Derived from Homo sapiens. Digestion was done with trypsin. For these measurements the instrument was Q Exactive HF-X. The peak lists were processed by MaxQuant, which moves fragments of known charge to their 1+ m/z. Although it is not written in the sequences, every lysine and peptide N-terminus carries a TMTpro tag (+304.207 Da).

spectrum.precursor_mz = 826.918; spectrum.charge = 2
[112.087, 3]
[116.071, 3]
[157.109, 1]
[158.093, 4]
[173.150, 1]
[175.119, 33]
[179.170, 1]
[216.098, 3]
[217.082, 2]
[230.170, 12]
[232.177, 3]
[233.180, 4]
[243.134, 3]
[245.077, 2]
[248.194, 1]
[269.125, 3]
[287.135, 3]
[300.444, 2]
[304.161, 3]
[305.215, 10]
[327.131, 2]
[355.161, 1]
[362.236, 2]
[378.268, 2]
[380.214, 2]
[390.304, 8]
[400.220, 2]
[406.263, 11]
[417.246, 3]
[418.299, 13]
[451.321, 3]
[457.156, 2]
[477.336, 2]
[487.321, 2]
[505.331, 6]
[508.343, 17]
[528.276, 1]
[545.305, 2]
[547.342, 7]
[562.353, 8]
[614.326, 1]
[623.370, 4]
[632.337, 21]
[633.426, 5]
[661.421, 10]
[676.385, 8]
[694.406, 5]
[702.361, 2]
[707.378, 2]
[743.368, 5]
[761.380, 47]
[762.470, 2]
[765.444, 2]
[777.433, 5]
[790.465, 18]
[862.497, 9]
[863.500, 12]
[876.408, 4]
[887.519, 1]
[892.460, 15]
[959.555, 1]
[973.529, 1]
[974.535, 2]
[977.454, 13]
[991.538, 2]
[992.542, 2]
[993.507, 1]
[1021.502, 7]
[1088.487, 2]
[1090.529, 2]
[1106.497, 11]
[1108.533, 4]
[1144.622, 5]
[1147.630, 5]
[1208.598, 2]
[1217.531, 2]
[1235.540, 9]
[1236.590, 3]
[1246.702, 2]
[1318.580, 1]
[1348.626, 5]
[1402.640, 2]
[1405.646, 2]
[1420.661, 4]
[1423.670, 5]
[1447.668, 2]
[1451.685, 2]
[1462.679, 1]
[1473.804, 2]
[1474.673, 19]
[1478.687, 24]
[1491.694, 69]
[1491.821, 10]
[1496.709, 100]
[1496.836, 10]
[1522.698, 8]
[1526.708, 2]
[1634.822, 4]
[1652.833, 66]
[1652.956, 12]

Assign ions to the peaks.
175.119 y1 | 304.161 y2 | 417.246 y3 | 545.305 y4 | 632.337 y5 | 761.380 y6 | 876.408 y7 | 977.454 y8 | 1106.497 y9 | 1235.540 y10 | 418.299 b1 | 547.342 b2 | 676.385 b3 | 777.433 b4 | 892.460 b5 | 1021.502 b6 | 1108.533 b7 | 1236.590 b8 | 157.109 y1-18 | 158.093 y1-17 | 287.135 y2-17 | 400.220 y3-17 | 528.276 y4-17 | 614.326 y5-18 | 743.368 y6-18 | 1088.487 y9-18 | 1217.531 y10-18 | 1090.529 b7-18 | 390.304 a1 | 993.507 a6 | 1208.598 a8 | 1652.833 p | 112.087 imm. R-17 | 305.215 intact tag

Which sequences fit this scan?
LEETDESQLER
Reliability: secure, 99%
Alternative assignments: nothing close

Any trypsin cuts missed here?
No missed cleavages.

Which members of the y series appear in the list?
y1, y2, y3, y4, y5, y6, y7, y8, y9 and y10.

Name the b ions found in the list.
b1, b2, b3, b4, b5, b6, b7 and b8.

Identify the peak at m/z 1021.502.
It is b6 at m/z 1021.502: the first 6 residues (LEETDE), charge 1+.